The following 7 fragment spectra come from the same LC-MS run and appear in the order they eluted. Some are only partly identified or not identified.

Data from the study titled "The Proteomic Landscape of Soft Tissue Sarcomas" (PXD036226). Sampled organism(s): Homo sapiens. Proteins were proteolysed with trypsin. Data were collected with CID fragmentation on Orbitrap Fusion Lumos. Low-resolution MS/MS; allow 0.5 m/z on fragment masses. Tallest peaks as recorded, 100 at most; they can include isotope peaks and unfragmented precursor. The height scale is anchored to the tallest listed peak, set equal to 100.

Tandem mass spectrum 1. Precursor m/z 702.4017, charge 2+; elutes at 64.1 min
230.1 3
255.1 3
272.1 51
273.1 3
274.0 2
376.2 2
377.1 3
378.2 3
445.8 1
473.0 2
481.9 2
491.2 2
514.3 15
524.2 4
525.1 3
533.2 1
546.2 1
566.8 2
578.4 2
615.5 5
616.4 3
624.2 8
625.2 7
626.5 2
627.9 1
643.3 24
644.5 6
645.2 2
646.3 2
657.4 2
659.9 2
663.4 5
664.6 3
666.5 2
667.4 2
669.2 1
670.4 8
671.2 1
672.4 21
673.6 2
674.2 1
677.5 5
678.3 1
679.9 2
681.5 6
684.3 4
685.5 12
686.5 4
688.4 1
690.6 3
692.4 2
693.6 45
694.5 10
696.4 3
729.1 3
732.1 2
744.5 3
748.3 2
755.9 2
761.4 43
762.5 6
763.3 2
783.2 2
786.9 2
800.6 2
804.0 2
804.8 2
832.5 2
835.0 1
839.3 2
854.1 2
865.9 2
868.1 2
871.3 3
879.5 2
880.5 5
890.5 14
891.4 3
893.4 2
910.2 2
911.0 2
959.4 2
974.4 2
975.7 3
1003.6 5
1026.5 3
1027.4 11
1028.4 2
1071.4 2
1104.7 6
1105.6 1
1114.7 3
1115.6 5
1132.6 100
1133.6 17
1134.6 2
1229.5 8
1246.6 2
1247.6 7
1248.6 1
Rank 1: [TMT6plex]-FRIDELEPR
Certainty: very high
Calculated mass: 1402.7772 Da
Taxon: Homo sapiens
Measured neutral mass: 1402.789 Da
Fragment annotation: 255.1 (y2-NH3), 272.1 (y2), 377.1 (b1), 514.3 (y4), 643.3 (y5), 644.5 (y5 13C), 693.6 (prec-H2O++), 761.4 (b4), 762.5 (b4 13C), 871.3 (y7), 890.5 (b5), 891.4 (b5 13C), 1003.6 (b6), 1027.4 (y8), 1028.4 (y8 13C), 1115.6 (b7-NH3), 1132.6 (b7), 1133.6 (b7 13C), 1229.5 (b8)

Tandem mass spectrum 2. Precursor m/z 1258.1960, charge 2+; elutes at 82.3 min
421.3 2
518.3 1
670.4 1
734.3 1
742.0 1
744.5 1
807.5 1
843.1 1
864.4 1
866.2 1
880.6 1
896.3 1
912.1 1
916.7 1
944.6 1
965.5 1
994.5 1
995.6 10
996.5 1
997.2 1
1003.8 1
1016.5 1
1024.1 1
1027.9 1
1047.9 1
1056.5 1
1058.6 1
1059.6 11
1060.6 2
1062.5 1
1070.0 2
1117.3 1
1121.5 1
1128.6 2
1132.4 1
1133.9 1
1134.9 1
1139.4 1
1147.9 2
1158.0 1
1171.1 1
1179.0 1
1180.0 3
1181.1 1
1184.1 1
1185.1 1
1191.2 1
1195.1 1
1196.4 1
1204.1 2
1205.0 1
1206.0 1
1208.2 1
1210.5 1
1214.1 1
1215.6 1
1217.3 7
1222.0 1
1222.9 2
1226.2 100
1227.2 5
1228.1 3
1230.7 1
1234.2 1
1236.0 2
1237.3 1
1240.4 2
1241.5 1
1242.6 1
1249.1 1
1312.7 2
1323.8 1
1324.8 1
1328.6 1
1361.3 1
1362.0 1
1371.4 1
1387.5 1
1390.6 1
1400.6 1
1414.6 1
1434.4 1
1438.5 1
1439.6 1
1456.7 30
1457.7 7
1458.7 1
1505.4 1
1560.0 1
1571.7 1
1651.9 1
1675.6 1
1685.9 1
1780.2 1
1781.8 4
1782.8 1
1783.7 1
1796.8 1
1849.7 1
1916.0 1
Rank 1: [TMT6plex]-M[Oxidation]K[TMT6plex]PLDGSALYTGSALDFVR
Certainty: high
Calculated mass: 2514.3558 Da
Taxon: Homo sapiens
Measured neutral mass: 2514.377 Da
Fragment annotation: 421.3 (y3), 1059.6 (b5), 1060.6 (b5 13C), 1070.0 (y18++), 1456.7 (y14), 1457.7 (y14 13C), 1781.8 (y17), 1782.8 (y17 13C)

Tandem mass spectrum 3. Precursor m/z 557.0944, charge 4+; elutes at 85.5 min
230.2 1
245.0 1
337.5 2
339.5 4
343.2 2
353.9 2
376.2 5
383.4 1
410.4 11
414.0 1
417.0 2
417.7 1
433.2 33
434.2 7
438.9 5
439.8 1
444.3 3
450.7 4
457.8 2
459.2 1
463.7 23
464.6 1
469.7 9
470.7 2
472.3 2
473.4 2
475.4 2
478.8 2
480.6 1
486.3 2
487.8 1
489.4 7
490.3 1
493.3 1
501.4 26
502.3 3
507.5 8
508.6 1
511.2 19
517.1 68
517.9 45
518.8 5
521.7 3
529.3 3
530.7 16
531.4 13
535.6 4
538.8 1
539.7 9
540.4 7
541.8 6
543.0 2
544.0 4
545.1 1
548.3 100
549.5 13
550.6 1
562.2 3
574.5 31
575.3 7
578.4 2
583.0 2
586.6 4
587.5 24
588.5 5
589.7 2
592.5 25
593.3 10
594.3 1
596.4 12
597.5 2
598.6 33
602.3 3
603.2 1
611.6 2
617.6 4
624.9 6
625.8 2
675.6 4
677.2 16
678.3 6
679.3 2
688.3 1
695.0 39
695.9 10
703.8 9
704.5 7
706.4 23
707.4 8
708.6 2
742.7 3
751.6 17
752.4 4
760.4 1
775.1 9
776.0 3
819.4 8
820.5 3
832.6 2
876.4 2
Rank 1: [TMT6plex]-LYSILGTTLK[TMT6plex]DEGK[TMT6plex]
Certainty: very high
Calculated mass: 2224.3287 Da
Taxon: Homo sapiens
Measured neutral mass: 2224.348 Da
Fragment annotation: 376.2 (y1), 410.4 (b5++), 433.2 (y2), 434.2 (y2 13C), 469.7 (y9+++), 507.5 (y10+++), 530.7 (b8-H2O++), 539.7 (b8++), 562.2 (y3), 574.5 (y6++ or y12+++), 587.5 (b9-H2O++), 593.3 (b3), 594.3 (b3 13C), 596.4 (b9++), 624.9 (y7++), 675.6 (y8++), 677.2 (y4), 678.3 (y4 13C), 695.0 (y9-H2O++), 703.8 (y9++), 706.4 (b4), 707.4 (b4 13C), 751.6 (y10-H2O++), 775.1 (b10++), 819.4 (b5), 820.5 (b5 13C)

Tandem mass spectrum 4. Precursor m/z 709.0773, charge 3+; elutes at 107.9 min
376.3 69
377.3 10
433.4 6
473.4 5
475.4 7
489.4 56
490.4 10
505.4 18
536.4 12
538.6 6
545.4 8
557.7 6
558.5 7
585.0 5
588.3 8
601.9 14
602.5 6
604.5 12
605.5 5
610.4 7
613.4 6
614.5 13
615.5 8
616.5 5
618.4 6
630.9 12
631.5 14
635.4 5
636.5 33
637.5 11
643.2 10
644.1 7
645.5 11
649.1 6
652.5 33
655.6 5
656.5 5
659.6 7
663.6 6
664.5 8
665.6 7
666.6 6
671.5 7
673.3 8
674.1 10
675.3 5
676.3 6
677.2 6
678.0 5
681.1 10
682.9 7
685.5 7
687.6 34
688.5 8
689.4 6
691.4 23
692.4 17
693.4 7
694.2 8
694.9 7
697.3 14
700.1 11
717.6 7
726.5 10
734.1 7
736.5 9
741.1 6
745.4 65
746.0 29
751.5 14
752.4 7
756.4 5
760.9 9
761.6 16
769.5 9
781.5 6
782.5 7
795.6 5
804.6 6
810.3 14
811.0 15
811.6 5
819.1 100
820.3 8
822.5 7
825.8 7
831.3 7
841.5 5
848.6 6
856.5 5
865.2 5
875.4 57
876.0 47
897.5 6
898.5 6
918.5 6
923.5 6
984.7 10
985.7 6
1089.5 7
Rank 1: [TMT6plex]-VGNIIDTM[Oxidation]ITDAFLK[TMT6plex]
Certainty: very high
Calculated mass: 2124.1906 Da
Taxon: Homo sapiens
Measured neutral mass: 2124.210 Da
Fragment annotation: 376.3 (y1), 377.3 (y1 13C), 489.4 (y2), 490.4 (y2 13C), 536.4 (b8-H2O++), 601.9 (b9++), 613.4 (b4), 636.5 (y3), 637.5 (y3 13C), 643.2 (y9++), 652.5 (b10++), 726.5 (b5), 736.5 (b12-H2O++), 745.4 (b12++), 819.1 (b13++), 822.5 (y5), 841.5 (b6), 875.4 (b14++), 1089.5 (b8)

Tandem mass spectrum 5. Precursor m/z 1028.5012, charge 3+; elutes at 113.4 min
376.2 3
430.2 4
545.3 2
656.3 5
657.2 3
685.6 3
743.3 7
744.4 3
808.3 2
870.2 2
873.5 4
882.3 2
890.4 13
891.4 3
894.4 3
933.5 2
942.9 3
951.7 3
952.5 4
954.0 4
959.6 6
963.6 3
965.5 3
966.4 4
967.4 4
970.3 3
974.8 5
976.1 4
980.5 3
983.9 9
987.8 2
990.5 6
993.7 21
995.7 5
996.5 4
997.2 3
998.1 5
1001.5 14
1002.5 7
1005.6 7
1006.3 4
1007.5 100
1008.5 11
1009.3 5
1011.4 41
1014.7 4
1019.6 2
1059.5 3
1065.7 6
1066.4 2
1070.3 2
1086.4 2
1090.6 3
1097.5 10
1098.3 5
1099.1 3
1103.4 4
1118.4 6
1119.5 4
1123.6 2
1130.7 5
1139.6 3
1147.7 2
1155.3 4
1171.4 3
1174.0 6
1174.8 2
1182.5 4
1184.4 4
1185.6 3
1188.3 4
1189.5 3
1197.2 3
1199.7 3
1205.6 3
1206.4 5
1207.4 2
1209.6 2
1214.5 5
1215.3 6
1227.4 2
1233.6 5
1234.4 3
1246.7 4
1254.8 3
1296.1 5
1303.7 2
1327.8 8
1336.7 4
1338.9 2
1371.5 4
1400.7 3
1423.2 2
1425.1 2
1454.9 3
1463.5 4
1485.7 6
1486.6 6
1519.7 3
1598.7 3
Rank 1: [TMT6plex]-ALMFM[Oxidation]QWGQFIDHDLDFSPESPAR
Certainty: moderate
Could also be: [TMT6plex]-ALM[Oxidation]FMQWGQFIDHDLDFSPESPAR [very low]
Taxon: Homo sapiens
Measured neutral mass: 3082.482 Da
Fragment annotation under the best match: 430.2 (y4), 545.3 (b3), 656.3 (y6), 657.2 (y6 13C), 890.4 (y8), 891.4 (y8 13C), 967.4 (b6), 983.9 (b14++), 1097.5 (b16++), 1233.6 (y11)

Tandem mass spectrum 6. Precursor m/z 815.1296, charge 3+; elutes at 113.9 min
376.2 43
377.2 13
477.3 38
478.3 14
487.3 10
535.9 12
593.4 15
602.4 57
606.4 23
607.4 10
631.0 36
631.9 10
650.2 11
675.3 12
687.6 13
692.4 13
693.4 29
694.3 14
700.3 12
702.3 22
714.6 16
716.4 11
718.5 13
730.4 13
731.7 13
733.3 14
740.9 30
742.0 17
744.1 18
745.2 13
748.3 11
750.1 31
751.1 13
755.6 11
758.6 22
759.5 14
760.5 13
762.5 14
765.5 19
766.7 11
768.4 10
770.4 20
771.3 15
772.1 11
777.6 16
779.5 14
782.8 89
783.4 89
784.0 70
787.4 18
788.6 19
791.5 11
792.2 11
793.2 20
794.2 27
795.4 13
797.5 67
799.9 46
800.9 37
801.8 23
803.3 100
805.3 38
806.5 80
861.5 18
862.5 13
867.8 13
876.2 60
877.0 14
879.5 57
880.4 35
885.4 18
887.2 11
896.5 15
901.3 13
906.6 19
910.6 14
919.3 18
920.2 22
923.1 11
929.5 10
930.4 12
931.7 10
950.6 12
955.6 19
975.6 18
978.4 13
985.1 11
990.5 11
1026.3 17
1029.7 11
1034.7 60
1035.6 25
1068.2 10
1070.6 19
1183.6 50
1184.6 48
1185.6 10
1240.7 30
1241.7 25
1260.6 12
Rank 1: [TMT6plex]-IIEELQDLGPQVWSETK[TMT6plex]
Certainty: very high
Calculated mass: 2442.3412 Da
Taxon: Homo sapiens
Measured neutral mass: 2442.367 Da
Fragment annotation: 376.2 (y1), 377.2 (y1 13C), 477.3 (y2), 478.3 (y2 13C), 602.4 (y8++), 606.4 (y3), 607.4 (y3 13C), 631.0 (y9++), 675.3 (y4-H2O), 687.6 (y10++), 693.4 (y4), 694.3 (y4 13C), 782.8 (b12++), 861.5 (y5-H2O), 862.5 (y5-H2O 13C), 876.2 (b13++), 879.5 (y5), 880.4 (y5 13C), 955.6 (b6), 1034.7 (b16++), 1070.6 (b7), 1183.6 (b8), 1240.7 (b9), 1241.7 (b9 13C), 1260.6 (y9)

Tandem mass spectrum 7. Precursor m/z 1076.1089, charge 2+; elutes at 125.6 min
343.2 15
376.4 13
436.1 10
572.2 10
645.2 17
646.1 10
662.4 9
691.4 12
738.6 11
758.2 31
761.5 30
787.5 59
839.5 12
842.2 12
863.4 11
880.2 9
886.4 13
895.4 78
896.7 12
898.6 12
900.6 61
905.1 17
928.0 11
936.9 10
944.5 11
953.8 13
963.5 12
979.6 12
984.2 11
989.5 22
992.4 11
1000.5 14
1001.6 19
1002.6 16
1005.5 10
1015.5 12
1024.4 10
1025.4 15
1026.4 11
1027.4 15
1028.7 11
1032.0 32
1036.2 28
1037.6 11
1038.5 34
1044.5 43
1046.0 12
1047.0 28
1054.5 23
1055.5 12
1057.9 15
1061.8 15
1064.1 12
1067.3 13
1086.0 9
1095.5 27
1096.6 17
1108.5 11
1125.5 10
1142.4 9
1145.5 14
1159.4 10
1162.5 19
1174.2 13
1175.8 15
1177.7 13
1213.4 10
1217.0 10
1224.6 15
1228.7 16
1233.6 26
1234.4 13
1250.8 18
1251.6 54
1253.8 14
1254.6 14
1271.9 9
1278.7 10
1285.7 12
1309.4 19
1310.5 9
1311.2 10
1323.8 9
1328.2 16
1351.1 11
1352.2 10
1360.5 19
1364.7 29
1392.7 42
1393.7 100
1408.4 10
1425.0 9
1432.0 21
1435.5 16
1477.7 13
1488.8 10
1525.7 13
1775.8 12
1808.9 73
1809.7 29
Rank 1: [TMT6plex]-IPWSEFFDLPSLNK[TMT6plex]
Certainty: very high
Calculated mass: 2150.1818 Da
Taxon: Homo sapiens
Measured neutral mass: 2150.203 Da
Fragment annotation: 343.2 (b1), 376.4 (y1), 787.5 (y5), 900.6 (y6), 905.1 (y13++), 989.5 (b6), 1015.5 (y7), 1067.3 (prec-H2O++), 1162.5 (y8), 1233.6 (b8-H2O), 1234.4 (b8-H2O 13C), 1251.6 (b8), 1364.7 (b9), 1525.7 (y11), 1808.9 (y13)